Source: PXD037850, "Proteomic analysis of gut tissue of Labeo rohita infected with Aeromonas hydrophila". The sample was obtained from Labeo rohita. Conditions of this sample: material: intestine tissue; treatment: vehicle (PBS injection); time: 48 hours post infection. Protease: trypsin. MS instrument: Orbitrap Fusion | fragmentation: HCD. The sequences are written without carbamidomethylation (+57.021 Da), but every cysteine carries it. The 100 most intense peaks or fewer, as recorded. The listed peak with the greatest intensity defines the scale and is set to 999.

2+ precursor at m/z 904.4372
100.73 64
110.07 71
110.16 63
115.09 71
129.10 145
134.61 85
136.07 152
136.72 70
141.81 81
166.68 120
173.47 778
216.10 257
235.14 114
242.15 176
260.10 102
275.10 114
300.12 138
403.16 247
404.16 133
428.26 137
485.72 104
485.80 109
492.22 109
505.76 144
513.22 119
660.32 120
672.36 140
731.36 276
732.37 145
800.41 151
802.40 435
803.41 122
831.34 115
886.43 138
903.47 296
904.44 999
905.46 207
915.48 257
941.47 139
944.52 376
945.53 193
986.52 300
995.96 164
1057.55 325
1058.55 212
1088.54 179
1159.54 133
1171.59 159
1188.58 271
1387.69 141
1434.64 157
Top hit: EYQAQMAALAAQEQQK (0.90)
Molecular formula: C76H122N22O27S
Monoisotopic mass: 1806.8570 Da
Precursor error: +1.5 ppm
Bonds covered: 8 of 15
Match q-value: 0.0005
Protein's organism: Labeo rohita
Precursor neutral mass: 1806.860 Da
Stretches of unproven order: E1-Q3, A4-Q5, Q12-K16
Peak identities: y5 660.32; y6 +A 731.36; y7 +A 802.40; y8 +L 915.48; y9 +A 986.52; y10 +A 1057.55; y11 +M 1188.58; y13 +AQ 1387.69; y1-H2O 129.10; y11-NH3 1171.59; b2-H2O 275.10; b3-H2O 403.16; imm(Y) 136.07; b3-H2O isotope 404.16; y6 isotope 732.37; y7 isotope 803.41; y10 isotope 1058.55